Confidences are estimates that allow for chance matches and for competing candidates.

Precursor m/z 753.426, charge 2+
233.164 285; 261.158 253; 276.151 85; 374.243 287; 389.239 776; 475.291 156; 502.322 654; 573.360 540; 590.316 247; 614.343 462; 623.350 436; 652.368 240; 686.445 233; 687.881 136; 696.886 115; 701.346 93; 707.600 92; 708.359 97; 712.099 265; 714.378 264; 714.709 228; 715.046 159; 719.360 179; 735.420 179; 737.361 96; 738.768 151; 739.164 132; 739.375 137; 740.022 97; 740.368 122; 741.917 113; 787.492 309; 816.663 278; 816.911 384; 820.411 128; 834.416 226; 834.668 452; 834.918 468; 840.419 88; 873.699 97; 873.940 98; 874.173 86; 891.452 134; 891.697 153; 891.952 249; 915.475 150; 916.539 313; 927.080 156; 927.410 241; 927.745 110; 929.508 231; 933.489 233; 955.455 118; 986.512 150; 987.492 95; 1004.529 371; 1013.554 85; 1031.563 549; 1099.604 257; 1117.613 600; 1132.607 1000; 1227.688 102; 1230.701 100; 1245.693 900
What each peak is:
  389.239 y3 +LEK
  502.322 y4 +I
  573.360 y5 +A
  686.445 y6 +L
  787.492 y7 +T
  916.539 y8 +E
  1031.563 y9 +D
  1132.607 y10 +T
  1245.693 y11 +L
  623.350 y11 2+
  696.886 y12 2+ +F
  261.158 b2 +LF
  374.243 b3 +L
  475.291 b4 +T
  590.316 b5 +D
  719.360 b6 +E
  820.411 b7 +T
  933.489 b8 +L
  1004.529 b9 +A
  1117.613 b10 +I
  1230.701 b11 +L
  1013.554 y9-H2O
  1227.688 y11-H2O
  614.343 y11-H2O 2+
  687.881 y12-H2O 2+
  701.346 b6-H2O
  915.475 b8-H2O
  986.512 b9-H2O
  1099.604 b10-H2O
  233.164 a2
Peptide: LFLTDETLAILEK, firm, 99%
Theoretical neutral mass: 1504.8389 Da; Explained intensity: 62%; Cleavages seen: 11 of 12; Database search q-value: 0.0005

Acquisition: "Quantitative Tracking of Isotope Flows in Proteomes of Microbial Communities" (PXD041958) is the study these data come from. Chemoautotrophic acid mine drainage biofilms grown in laboratory bioreactors with (15NH4)2SO4 as nitrogen source; whole-cell protein extract digested and analysed by LC-MS/MS on an LTQ Orbitrap Velos with Orbitrap MS2. The sample: organism: acid mine drainage microbial community; material: biofilm; time: time point 0; setting: laboratory bioreactor, 40 °C, aerobic. Digest: trypsin. Instrument and fragmentation method: LTQ Orbitrap Velos, CID.